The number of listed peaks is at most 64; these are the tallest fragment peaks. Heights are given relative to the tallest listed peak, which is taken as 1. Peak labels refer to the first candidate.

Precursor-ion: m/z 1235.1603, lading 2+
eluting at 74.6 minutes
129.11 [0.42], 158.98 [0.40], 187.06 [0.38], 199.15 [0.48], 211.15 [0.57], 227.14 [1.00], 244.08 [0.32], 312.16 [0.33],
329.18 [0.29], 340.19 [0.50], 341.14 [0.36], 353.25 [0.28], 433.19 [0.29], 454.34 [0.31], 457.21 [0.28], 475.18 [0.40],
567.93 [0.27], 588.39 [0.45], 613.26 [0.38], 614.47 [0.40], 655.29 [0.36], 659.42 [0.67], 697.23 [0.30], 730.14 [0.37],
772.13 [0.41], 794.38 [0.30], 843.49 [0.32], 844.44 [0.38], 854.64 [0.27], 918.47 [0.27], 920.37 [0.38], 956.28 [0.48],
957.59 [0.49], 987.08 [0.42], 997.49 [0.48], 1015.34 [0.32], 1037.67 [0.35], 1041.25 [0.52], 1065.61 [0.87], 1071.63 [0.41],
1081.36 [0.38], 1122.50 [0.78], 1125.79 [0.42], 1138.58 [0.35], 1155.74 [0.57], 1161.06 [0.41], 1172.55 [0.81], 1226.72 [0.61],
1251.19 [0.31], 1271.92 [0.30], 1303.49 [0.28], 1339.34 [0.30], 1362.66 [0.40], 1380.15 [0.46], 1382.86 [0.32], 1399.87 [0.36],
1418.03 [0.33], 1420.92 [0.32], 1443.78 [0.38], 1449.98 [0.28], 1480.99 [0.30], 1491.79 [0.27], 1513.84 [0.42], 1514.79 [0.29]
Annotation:
- 227.14: b2
- 1065.61: y20(2+)
- 659.42: y6
- 1155.74: y11
- 340.19: b3
- 199.15: a2
- 588.39: y5
- 129.11: y1-H2O
- 1513.84: y14
- 1071.63: b10
- 475.18: y4
- 613.26: b6
- 312.16: a3
- 1015.34: y19(2+)
- 843.49: y8
- 1514.79: y14+i
- 329.18: y3-H2O
- 457.21: y4-H2O
Top hit: IIITGDEDVDQDQALALAIKEAK
Reliability: 0.99
Mods: none
Matched intensity: 32%
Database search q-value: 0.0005
Protein: Band 4.1-like protein 1 (Epb41l1, Q9Z2H5)
Residues: 826-848
Species: Mus musculus
Precursor neutral mass: 2468.306 Da
Residues the ladder does not order: G5-D6, E7-V9, Q11-D12, Q13-L15, A16-L17, K20-K23

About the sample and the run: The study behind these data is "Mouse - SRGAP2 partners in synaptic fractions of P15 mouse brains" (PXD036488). Material from Mus musculus was analysed. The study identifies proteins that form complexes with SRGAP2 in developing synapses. The proteins were cleaved with trypsin. Tandem mass spectra were obtained on Orbitrap Fusion by means of HCD fragmentation. Fragment m/z values are accurate only to about 0.5.